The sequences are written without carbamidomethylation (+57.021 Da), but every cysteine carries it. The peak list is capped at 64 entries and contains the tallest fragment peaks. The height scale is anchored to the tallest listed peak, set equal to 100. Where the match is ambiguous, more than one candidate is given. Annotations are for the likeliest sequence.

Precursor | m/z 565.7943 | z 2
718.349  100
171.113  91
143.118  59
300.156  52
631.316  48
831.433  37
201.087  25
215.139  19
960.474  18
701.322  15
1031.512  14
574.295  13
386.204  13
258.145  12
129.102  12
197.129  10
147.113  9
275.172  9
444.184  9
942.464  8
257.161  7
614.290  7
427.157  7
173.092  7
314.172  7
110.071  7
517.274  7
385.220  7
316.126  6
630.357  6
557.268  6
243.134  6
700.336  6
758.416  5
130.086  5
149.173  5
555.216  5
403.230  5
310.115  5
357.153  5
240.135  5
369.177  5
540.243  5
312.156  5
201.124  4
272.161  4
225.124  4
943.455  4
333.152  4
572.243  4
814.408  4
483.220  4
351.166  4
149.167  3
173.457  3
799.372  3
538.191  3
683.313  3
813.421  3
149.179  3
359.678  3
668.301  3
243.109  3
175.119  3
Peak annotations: 129.10 y1-18 | 130.09 y1-17 | 143.12 a2 | 147.11 y1 | 171.11 b2 | 173.09 internal-AE-28 | 201.09 internal-AE | 201.12 internal-LS | 215.14 internal-EL-28 | 225.12 internal-EL-18 | 243.11 internal-NQ | 243.13 internal-EL | 257.16 y2-18 | 258.15 y2-17 | 272.16 a3 | 275.17 y2 | 300.16 b3 | 314.17 internal-AEL | 316.13 internal-SGGN | 351.17 y7-17(2+) | 357.15 internal-GGNQ | 359.68 y7(2+) | 385.22 y3-18 | 386.20 y3-17 | 403.23 y3 | 517.27 y4 | 557.27 y5-17 | 574.30 y5 | 614.29 y6-17 | 631.32 y6 | 700.34 y7-18 | 701.32 y7-17 | 718.35 y7 | 813.42 y8-18 | 814.41 y8-17 | 831.43 y8 | 942.46 y9-18 | 943.46 y9-17 | 960.47 y9 | 1031.51 y10
Likeliest peptide: VAELSGGNQQK
Assignment confidence: 0.99
Lower-ranked matches: nothing close
PTMs: none; Elemental formula: C46H79N15O18; Calculated mass: 1129.5728 Da; Explained intensity: 85%; Backbone bonds with an ion: 10 of 10; From protein: ABC transporter, ATP-binding protein (rbsA, D5RDK3); Organism: Fusobacterium nucleatum; Observed mass: 1129.574 Da; Residues whose order the peaks leave open: none

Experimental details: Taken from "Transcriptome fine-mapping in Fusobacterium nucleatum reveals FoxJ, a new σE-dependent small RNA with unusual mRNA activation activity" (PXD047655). The sample was prepared from Fusobacterium nucleatum subsp. nucleatum ATCC 23726. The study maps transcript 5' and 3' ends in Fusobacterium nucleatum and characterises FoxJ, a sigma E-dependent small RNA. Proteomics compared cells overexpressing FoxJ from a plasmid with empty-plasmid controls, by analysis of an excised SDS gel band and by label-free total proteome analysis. Conditions of this sample: strain: ATCC 23726; material: cells; genome: NZ_CP028109.1. Digestion enzyme: trypsin. The instrument was Orbitrap Fusion, and the fragmentation method was HCD.